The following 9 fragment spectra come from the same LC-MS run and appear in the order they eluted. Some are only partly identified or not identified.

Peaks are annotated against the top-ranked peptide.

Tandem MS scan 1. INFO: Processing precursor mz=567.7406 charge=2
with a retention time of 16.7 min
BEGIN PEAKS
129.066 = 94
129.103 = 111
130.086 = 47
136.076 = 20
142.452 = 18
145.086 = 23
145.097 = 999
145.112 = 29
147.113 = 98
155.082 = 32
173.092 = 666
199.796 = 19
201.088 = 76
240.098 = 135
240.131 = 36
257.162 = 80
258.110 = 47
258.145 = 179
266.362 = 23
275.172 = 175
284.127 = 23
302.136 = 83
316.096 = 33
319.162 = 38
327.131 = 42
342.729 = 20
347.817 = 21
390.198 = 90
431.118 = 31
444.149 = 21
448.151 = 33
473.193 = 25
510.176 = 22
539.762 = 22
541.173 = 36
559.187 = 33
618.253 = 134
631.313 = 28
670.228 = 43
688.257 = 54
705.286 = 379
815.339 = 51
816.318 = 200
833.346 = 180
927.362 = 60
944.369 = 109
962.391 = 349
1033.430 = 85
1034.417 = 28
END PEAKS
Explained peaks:
147.113,y1 +K
275.172,y2 +Q
390.198,y3 +D
618.253,y4 +C[+125.0477]
705.286,y5 +S
833.346,y6 +Q
962.391,y7 +E
1033.430,y8 +A
173.092,b2 +TA
302.136,b3 +E
129.103,y1-H2O
130.086,y1-NH3
257.162,y2-H2O
258.145,y2-NH3
688.257,y5-NH3
815.339,y6-H2O
816.318,y6-NH3
944.369,y7-H2O
155.082,b2-H2O
284.127,b3-H2O
145.097,a2
201.088,int. AE
240.098,int. EQ-H2O
258.110,int. EQ
316.096,int. SC[+125.0477]
Proposed peptides: {"TAEQSC[+125.0477]DQK": "90%"}
Organism: Homo sapiens

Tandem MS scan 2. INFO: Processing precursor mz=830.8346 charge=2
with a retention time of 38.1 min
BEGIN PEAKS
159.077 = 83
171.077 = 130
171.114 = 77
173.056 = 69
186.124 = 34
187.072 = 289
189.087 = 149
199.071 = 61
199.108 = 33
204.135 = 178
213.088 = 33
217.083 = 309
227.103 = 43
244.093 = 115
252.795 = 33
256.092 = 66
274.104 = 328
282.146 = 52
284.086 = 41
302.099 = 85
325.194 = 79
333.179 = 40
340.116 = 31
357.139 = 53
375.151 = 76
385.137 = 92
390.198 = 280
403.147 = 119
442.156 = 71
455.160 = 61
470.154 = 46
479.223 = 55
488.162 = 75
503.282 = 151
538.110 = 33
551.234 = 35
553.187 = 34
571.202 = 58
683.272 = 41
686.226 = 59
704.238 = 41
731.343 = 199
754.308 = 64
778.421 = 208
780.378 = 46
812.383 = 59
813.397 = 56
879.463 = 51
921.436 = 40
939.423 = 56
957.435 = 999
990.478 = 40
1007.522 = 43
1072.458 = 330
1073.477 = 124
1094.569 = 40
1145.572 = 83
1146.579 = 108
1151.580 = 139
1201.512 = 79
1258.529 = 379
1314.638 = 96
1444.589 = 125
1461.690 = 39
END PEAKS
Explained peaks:
204.135,y2 +GK
333.179,y3 +E
390.198,y4 +G
503.282,y5 +L
731.343,y6 +C[+125.0477]
957.435,y8 +PE
479.223,y8^2
1072.458,y9 +D
1201.512,y10 +E
1258.529,y11 +G
1444.589,y13 +GE
217.083,b2 +TD
274.104,b3 +G
403.147,b4 +E
704.238,b7 +GED
186.124,y2-H2O
939.423,y8-H2O
199.071,b2-H2O
256.092,b3-H2O
385.137,b4-H2O
442.156,b5-H2O
571.202,b6-H2O
686.226,b7-H2O
189.087,a2
375.151,a4
159.077,int. GE-CO
171.114,int. LG
173.056,int. DG
187.072,int. GE
199.108,int. PE-CO
213.088,int. DP
227.103,int. PE
244.093,int. GEG
284.086,int. DGE-H2O
302.099,int. DGE
455.160,int. PEC[+125.0477]
754.308,int. PEC[+125.0477]LGE
Proposed peptides: {"TDGEGEDPEC[+125.0477]LGEGK": "90%"}
Organism: Homo sapiens

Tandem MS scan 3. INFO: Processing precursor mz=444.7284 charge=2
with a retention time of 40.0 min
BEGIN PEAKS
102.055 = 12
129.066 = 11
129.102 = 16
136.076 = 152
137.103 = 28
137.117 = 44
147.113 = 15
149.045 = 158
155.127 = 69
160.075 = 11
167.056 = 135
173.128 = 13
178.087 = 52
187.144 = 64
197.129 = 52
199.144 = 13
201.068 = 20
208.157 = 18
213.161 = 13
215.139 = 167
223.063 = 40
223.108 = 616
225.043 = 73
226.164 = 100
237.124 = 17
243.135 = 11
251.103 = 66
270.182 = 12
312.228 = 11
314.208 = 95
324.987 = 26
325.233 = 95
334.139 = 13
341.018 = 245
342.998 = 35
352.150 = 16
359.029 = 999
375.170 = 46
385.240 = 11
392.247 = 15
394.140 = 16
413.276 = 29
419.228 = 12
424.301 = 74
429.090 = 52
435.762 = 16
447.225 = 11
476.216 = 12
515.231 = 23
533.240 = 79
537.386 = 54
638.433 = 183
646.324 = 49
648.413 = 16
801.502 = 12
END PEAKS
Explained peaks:
147.113,y1 +K
375.170,y2 +C[+125.0477]
476.216,y3 +T
533.240,y4 +G
646.324,y5 +L
243.135,b2 +EI
129.102,y1-H2O
515.231,y4-H2O
102.055,a1
215.139,a2
Proposed peptides: {"EILGTC[+125.0477]K": "80%", "ELIGTC[+125.0477]K": "10%"}

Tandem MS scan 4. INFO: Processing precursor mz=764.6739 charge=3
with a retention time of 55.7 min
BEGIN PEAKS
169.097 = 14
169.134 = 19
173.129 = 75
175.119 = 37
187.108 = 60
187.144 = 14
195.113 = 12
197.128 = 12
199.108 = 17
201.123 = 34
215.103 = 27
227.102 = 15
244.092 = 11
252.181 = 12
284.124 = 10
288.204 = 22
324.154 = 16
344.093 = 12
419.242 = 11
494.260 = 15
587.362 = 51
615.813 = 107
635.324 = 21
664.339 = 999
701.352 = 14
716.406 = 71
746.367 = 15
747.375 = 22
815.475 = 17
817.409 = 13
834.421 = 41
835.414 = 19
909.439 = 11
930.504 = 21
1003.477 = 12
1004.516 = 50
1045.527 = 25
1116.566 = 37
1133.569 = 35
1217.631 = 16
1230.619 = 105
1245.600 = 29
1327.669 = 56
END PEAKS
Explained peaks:
175.119,y1 +R
288.204,y2 +I
587.362,y4 +GK[+114.0429]
716.406,y5 +E
815.475,y6 +V
930.504,y7 +D
1045.527,y8 +D
1116.566,y9 +A
1245.600,y10 +E
215.103,b2 +VD
187.108,a2
244.092,int. EN
344.093,int. DC[+125.0477]
Proposed peptides: {"VDENFDC[+125.0477]VEADDVEGK[+114.0429]IR": "90%"}
Organism: Homo sapiens
Probably mixed in: SIPPEGLAQSELMR, 2+, precursor 764.40. Ions: b2 201.123, y3 419.242, y5 635.324, y7 834.421, y9 1004.516, y10 1133.569, y11 1230.619, y12 1327.669

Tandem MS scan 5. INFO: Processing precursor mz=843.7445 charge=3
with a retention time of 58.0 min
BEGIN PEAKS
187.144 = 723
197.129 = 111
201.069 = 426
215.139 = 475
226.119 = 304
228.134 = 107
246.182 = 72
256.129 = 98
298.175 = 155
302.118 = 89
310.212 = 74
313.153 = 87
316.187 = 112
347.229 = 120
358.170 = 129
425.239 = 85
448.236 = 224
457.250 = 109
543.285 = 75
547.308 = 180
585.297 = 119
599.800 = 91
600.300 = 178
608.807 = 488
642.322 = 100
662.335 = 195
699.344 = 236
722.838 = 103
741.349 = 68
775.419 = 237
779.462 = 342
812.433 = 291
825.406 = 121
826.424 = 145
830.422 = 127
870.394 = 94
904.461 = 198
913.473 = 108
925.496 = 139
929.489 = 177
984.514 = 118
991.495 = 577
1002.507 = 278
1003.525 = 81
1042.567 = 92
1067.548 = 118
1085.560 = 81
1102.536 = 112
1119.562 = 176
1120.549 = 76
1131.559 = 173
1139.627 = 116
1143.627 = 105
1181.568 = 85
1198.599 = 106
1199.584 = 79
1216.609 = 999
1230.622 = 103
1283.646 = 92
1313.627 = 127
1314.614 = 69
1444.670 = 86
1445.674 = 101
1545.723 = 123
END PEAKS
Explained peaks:
246.182,y2 +VK
347.229,y3 +T
547.308,y5 +AE
662.335,y6 +D
775.419,y7 +L
904.461,y8 +E
991.495,y9 +S
1119.562,y10 +Q
1216.609,y11 +P
608.807,y11^2
1444.670,y12 +C[+125.0477]
722.838,y12^2
1545.723,y13 +T
358.170,b2 +DK[+114.0429]
585.297,b5 +GGI
699.344,b6 +N
812.433,b7 +L
913.473,b8 +T
984.514,b9 +A
1085.560,b10 +T
543.285,b10^2
1313.627,b11 +C[+125.0477]
1102.536,y10-NH3
1198.599,y11-H2O
1199.584,y11-NH3
599.800,y11-H2O^2
600.300,y11-NH3^2
448.236,b8-H2O^2
1067.548,b10-H2O
187.144,int. LT-CO
197.129,int. LT-H2O
215.139,int. LT
226.119,int. PQ
228.134,int. IN
313.153,int. PQS
1445.674,y12 13C
Proposed peptides: {"DK[+114.0429]GGINLTATC[+125.0477]PQSELDAETVK": "90%"}
Organism: Homo sapiens

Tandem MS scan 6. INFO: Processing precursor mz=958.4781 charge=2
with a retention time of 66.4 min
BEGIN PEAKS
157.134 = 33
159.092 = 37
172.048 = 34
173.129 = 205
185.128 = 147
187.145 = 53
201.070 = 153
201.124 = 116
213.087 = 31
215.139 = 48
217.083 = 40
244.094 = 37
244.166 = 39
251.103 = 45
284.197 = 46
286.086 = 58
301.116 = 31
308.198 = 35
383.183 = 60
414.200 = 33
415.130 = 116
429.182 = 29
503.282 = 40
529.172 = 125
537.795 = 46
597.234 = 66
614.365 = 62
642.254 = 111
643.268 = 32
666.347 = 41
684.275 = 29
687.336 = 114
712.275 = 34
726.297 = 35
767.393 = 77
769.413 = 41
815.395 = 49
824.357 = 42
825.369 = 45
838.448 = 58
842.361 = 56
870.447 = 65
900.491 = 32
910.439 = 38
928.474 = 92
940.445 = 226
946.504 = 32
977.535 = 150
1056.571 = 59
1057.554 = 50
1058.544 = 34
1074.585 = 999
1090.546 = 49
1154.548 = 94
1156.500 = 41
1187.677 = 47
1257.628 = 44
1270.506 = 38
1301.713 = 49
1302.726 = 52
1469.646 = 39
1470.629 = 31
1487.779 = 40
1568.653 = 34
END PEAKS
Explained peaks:
503.282,y4
666.347,y5 +Y
767.393,y6 +T
977.535,y8 +PL
1074.585,y9 +P
537.795,y9^2
1187.677,y10 +L
1301.713,y11 +N
1487.779,y13 +GE
201.124,b2 +TV
429.182,b3 +C[+125.0477]
842.361,b7
1056.571,y9-H2O
1057.554,y9-NH3
597.234,b5-H2O
824.357,b7-H2O
173.129,a2
187.145,int. LT-CO
215.139,int. LT
244.094,int. EN
286.086,int. C[+125.0477]G
301.116,int. GEN
308.198,int. LPP
414.200,int. GENL
415.130,int. C[+125.0477]GE
529.172,int. C[+125.0477]GEN
687.336,int. PPLTYD
1302.726,y11 13C
Proposed peptides: {"TVC[+125.0477]GENLPPLTYDQLK": "90%"}
Organism: Homo sapiens

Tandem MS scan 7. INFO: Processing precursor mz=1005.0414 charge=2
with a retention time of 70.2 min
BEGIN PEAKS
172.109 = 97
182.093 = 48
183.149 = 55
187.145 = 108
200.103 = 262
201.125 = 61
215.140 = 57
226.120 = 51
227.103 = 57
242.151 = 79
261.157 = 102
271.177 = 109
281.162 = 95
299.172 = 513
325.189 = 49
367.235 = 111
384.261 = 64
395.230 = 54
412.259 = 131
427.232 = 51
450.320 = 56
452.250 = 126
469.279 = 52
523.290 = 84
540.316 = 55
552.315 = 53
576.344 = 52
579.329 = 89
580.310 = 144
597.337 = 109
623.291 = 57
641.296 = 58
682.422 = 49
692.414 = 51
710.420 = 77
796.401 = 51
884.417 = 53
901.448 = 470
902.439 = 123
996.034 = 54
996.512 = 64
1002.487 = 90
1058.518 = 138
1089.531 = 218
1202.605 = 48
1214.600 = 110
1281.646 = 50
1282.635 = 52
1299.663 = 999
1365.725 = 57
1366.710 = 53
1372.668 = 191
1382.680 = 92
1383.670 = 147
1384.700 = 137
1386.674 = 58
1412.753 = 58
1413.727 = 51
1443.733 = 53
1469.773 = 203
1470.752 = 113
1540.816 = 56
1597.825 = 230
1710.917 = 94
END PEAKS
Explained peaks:
261.157,y2 +NK
576.344,y5 +TTI
901.448,y7 +PC[+125.0477]
1002.487,y8 +T
1089.531,y9 +S
1202.605,y10 +I
1299.663,y11 +P
1412.753,y12 +L
1469.773,y13 +G
1540.816,y14 +A
1597.825,y15 +G
1710.917,y16 +L
200.103,b2 +QA
299.172,b3 +V
412.259,b4 +L
469.279,b5 +G
540.316,b6 +A
597.337,b7 +G
710.420,b8 +L
884.417,y7-NH3
1281.646,y11-H2O
1282.635,y11-NH3
182.093,b2-H2O
281.162,b3-H2O
395.230,b4-NH3
452.250,b5-NH3
523.290,b6-NH3
579.329,b7-H2O
580.310,b7-NH3
692.414,b8-H2O
172.109,a2
271.177,a3
384.261,a4
996.034,prec-H2O^2
187.145,int. TI-CO
201.125,int. IS
215.140,int. TI
242.151,int. LGA
641.296,int. PC[+125.0477]TTI
Proposed peptides: {"QAVLGAGLPISTPC[+125.0477]TTINK": "90%"}
Organism: Homo sapiens

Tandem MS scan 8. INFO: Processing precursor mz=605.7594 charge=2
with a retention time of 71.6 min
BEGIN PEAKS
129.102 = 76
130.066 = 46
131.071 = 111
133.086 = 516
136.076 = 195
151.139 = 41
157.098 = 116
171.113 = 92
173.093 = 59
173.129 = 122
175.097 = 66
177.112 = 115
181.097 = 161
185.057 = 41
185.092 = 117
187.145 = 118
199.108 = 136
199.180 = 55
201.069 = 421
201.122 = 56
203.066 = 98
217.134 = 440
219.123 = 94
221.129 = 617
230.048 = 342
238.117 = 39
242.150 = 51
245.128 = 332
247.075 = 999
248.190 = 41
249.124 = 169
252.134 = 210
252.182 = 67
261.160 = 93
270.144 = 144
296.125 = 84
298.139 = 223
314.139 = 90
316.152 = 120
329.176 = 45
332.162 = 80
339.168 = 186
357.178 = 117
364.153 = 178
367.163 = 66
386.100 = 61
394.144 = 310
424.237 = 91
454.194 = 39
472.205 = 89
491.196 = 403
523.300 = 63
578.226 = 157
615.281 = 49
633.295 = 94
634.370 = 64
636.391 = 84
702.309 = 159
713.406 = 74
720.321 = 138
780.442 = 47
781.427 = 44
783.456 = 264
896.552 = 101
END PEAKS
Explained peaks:
247.075,y1 +C[+125.0477]
394.144,y2 +F
491.196,y3 +P
578.226,y4 +S
249.124,b2 +TF
364.153,b3 +D
633.295,b6 +PTA
720.321,b7 +S
615.281,b6-H2O
702.309,b7-H2O
221.129,a2
252.134,int. PTA-H2O
270.144,int. PTA
332.162,int. SPF
357.178,int. PTAS
Proposed peptides: {"TFDPTASPFC[+125.0477]": "90%"}
Organism: Homo sapiens

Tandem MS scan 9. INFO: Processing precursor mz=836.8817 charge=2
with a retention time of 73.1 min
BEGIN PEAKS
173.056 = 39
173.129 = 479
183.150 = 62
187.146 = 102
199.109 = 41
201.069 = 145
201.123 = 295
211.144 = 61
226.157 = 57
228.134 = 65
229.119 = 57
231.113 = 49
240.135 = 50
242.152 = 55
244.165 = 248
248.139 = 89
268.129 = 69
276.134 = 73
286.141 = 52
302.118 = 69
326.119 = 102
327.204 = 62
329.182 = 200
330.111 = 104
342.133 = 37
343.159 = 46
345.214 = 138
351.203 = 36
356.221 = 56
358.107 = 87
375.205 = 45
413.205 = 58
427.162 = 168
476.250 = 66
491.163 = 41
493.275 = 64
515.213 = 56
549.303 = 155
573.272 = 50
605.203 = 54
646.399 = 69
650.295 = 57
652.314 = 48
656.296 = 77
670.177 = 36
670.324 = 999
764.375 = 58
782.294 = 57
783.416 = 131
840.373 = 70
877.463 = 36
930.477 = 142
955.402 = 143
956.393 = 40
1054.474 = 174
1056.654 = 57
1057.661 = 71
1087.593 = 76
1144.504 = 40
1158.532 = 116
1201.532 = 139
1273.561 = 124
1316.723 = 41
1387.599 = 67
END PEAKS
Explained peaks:
244.165,y2 +PK
345.214,y3 +T
573.272,y4 +C[+125.0477]
670.324,y5 +P
783.416,y6 +I
930.477,y7 +F
1158.532,y8 +C[+125.0477]
1273.561,y9 +D
1387.599,y10 +N
173.056,b2 +GD
286.141,b3 +L
515.213,b5 +ND
226.157,y2-H2O
327.204,y3-H2O
652.314,y5-H2O
268.129,b3-H2O
343.159,int. DLN
427.162,int. PC[+125.0477]T
491.163,int. DC[+125.0477]F
605.203,int. NDC[+125.0477]F
Proposed peptides: {"GDLNDC[+125.0477]FIPC[+125.0477]TPK": "90%"}
Organism: Homo sapiens

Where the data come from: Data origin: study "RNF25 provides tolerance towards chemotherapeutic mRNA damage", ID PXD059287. In terms of species, the sample is from Homo sapiens. Sample details: strain: HAP1; material: cells; dose: 5 µM; time: 4 hours; extract: diGly (ubiquitin remnant) peptide enrichment. The protease used was trypsin. Mass spectrometer: Q Exactive Plus. Fragmentation method: HCD.